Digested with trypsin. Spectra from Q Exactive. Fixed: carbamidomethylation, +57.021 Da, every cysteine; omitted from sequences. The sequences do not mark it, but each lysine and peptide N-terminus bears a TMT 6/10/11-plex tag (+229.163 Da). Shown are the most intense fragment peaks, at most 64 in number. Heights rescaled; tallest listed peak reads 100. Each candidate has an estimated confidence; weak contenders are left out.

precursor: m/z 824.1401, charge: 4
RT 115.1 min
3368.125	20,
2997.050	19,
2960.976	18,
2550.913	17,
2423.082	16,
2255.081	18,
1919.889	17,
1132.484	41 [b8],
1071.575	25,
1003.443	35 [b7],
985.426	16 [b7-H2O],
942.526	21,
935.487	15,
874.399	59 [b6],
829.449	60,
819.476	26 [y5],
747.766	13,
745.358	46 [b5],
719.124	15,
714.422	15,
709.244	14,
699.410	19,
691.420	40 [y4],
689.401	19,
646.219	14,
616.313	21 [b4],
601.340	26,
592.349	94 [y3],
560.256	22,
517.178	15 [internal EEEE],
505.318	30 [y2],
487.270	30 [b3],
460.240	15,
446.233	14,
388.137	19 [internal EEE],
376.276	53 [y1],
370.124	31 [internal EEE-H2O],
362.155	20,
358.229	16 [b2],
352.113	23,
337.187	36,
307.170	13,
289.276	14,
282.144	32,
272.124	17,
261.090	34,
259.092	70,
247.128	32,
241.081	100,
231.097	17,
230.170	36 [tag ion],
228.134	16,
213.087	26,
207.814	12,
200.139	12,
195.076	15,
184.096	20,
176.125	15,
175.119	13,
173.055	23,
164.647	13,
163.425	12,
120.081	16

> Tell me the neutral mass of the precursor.
(m/z − 1.00728) × 4 = 3292.531 Da.

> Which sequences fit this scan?
GAEEEEEEEEEEEEELQVVQVSEK
Confidence in the match: high, 99%

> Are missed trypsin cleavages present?
Missed cleavages: none.

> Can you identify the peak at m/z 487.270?
The peak at m/z 487.270 is b3: the first 3 residues (GAE), charge 1+.

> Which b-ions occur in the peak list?
b2, b3, b4, b5, b6, b7 and b8.

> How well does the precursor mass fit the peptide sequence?
Theory gives m/z 824.1385; the error is then +2.0 ppm.